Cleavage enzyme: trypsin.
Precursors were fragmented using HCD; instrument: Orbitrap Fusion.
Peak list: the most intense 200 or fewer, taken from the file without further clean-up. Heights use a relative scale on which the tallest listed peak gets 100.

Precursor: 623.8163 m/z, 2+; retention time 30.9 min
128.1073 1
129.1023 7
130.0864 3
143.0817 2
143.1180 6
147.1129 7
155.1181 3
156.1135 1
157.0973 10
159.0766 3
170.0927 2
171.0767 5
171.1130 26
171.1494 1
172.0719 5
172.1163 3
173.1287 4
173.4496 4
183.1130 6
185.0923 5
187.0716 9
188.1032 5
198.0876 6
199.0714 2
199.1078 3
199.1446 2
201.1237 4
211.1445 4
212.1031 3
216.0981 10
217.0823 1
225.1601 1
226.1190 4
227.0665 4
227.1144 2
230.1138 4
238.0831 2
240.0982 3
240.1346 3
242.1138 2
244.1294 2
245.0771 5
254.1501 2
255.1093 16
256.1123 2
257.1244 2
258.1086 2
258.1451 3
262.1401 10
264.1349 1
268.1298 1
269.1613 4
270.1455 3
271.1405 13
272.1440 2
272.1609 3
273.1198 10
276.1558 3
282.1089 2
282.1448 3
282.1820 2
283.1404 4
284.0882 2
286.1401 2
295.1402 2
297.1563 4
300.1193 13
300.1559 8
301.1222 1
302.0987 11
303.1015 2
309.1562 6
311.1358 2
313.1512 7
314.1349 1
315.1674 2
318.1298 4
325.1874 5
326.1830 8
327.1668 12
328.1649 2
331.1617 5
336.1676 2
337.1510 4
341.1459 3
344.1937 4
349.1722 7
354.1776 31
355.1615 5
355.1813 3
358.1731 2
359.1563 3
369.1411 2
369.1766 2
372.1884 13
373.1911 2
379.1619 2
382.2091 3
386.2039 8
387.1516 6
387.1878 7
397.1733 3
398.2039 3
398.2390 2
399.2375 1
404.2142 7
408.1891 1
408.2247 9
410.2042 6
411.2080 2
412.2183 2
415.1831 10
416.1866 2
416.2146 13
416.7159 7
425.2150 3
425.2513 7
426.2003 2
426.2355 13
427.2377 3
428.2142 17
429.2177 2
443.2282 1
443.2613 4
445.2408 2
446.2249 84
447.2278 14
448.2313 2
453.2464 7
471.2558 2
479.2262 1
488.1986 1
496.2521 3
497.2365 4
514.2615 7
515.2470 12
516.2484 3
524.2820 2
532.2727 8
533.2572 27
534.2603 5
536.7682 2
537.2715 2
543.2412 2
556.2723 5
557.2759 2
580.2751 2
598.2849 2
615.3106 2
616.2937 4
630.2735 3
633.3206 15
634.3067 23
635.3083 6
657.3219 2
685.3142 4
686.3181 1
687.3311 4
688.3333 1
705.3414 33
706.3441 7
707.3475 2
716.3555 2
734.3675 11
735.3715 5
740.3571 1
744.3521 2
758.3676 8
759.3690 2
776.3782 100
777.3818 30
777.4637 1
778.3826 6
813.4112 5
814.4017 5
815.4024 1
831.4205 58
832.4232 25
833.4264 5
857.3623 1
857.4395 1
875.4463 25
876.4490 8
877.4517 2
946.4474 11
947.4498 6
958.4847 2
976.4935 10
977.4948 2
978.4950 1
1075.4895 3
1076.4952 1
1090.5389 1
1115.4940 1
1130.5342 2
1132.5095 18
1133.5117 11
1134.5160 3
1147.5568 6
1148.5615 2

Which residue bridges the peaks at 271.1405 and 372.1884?
Measured gap 101.0479 versus residue mass 101.0477: a match to threonine (T).

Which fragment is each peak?
147.1129: y1 +K | 262.1401: y2 +D | 349.1722: y3 +S | 446.2249: y4 +P | 533.2572: y5 +S | 634.3067: y6 +T | 705.3414: y7 +A | 776.3782: y8 +A | 875.4463: y9 +V | 976.4935: y10 +T | 1090.5389: y11 +N | 1147.5568: y12 +G | 157.0973: b2 +VG | 271.1405: b3 +N | 372.1884: b4 +T | 471.2558: b5 +V | 130.0864: y1-NH3 | 244.1294: y2-H2O | 331.1617: y3-H2O | 428.2142: y4-H2O | 515.2470: y5-H2O | 616.2937: y6-H2O | 687.3311: y7-H2O | 758.3676: y8-H2O | 857.4395: y9-H2O | 958.4847: y10-H2O | 536.7682: y11-H2O++ | 1130.5342: y12-NH3 | 354.1776: b4-H2O | 355.1615: b4-NH3 | 453.2464: b5-H2O | 524.2820: b6-H2O | 129.1023: a2 | 344.1937: a4 | 443.2613: a5 | 615.3106: prec-NH3++ | 143.0817: internal-AA | 172.0719: internal-GN | 173.1287: internal-TV-CO | 183.1130: internal-TV-H2O | 185.0923: internal-SP | 188.1032: internal-NT-CO | 198.0876: internal-NT-H2O | 201.1237: internal-TV | 216.0981: internal-NT | 254.1501: internal-TVA-H2O | 255.1093: internal-GNT-H2O | 268.1298: internal-TSP-H2O | 272.1609: internal-TVA | 273.1198: internal-GNT | 282.1089: internal-PSD-H2O | 286.1401: internal-TSP | 297.1563: internal-NTV-H2O | 300.1193: internal-PSD | 315.1674: internal-NTV | 386.2039: internal-NTVA | 387.1516: internal-SPSD | 256.1123: internal-GNT-H2O iso1 | 272.1440: b3 iso1 | 301.1222: internal-PSD iso1 | 355.1813: b4-H2O iso1 | 373.1911: b4 iso1 | 429.2177: y4-H2O iso1 | 447.2278: y4 iso1 | 448.2313: y4 iso2 | 516.2484: y5-H2O iso1 | 534.2603: y5 iso1 | 537.2715: y11-H2O++ iso1 | 635.3083: y6 iso1 | 688.3333: y7-H2O iso1 | 706.3441: y7 iso1 | 707.3475: y7 iso2 | 759.3690: y8-H2O iso1 | 777.3818: y8 iso1 | 778.3826: y8 iso2 | 876.4490: y9 iso1 | 877.4517: y9 iso2 | 977.4948: y10 iso1 | 978.4950: y10 iso2 | 1148.5615: y12 iso1

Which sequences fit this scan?
1. VGNTVAATSPSDK | near certain, 99%
Probably co-isolated: IGEDPTTQQEK (2+, m/z 623.30): 171.1130: b2 | 276.1558: y2 | 300.1559: b3 | 404.2142: y3 | 415.1831: b4 | 532.2727: y4 | 633.3206: y5 | 734.3675: y6 | 831.4205: y7 | 946.4474: y8 | 1075.4895: y9 | 1132.5095: y10